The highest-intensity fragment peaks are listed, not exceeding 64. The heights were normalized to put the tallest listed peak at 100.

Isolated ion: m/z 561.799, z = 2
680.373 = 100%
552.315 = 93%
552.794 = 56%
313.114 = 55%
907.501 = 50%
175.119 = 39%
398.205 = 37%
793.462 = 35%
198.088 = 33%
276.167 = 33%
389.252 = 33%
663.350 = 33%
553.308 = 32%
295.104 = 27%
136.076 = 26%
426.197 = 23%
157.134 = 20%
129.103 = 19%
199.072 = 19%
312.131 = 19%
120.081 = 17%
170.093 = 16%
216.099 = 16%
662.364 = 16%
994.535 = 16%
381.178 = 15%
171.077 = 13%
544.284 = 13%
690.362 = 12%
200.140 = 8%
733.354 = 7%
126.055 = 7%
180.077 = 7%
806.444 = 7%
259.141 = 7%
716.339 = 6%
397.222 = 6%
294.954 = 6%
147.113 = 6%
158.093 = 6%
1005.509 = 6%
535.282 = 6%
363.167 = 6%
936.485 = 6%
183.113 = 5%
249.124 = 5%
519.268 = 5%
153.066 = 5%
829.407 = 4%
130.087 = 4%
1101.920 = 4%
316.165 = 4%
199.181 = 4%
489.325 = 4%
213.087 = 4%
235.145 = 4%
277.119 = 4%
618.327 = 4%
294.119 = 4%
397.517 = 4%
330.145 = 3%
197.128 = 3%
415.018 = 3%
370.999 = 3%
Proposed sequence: QSNIQYITR [99%]
Modified residues: none | Organism: Homo sapiens
Peak assignments:
680.373 = 100% [y_5]
552.315 = 93% [y_4]
552.794 = 56% [precursor-H2O^2]
313.114 = 55% [b_3-NH3]
907.501 = 50% [y_7]
175.119 = 39% [y_1]
398.205 = 37% [unassigned]
793.462 = 35% [y_6]
198.088 = 33% [b_2-H2O]
276.167 = 33% [y_2]
389.252 = 33% [y_3]
663.350 = 33% [y_5-NH3]
553.308 = 32% [unassigned]
295.104 = 27% [unassigned]
136.076 = 26% [imm. Y]
426.197 = 23% [b_4-NH3]
157.134 = 20% [unassigned]
129.103 = 19% [unassigned]
199.072 = 19% [b_2-NH3]
312.131 = 19% [b_3-H2O]
120.081 = 17% [unassigned]
170.093 = 16% [unassigned]
216.099 = 16% [b_2]
662.364 = 16% [y_5-H2O]
994.535 = 16% [y_8]
381.178 = 15% [unassigned]
171.077 = 13% [unassigned]
544.284 = 13% [unassigned]
690.362 = 12% [unassigned]
200.140 = 8% [unassigned]
733.354 = 7% [unassigned]
126.055 = 7% [unassigned]
180.077 = 7% [unassigned]
806.444 = 7% [unassigned]
259.141 = 7% [y_2-NH3]
716.339 = 6% [b_6-H2O]
397.222 = 6% [unassigned]
294.954 = 6% [unassigned]
147.113 = 6% [unassigned]
158.093 = 6% [y_1-NH3]
1005.509 = 6% [unassigned]
535.282 = 6% [y_4-NH3]
363.167 = 6% [unassigned]
936.485 = 6% [unassigned]
183.113 = 5% [unassigned]
249.124 = 5% [unassigned]
519.268 = 5% [unassigned]
153.066 = 5% [unassigned]
829.407 = 4% [unassigned]
130.087 = 4% [unassigned]
1101.920 = 4% [unassigned]
316.165 = 4% [unassigned]
199.181 = 4% [unassigned]
489.325 = 4% [unassigned]
213.087 = 4% [unassigned]
235.145 = 4% [unassigned]
277.119 = 4% [unassigned]
618.327 = 4% [unassigned]
294.119 = 4% [unassigned]
397.517 = 4% [unassigned]
330.145 = 3% [b_3]
197.128 = 3% [unassigned]
415.018 = 3% [unassigned]
370.999 = 3% [unassigned]

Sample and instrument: The sample was obtained from Homo sapiens. Fragmentation: HCD.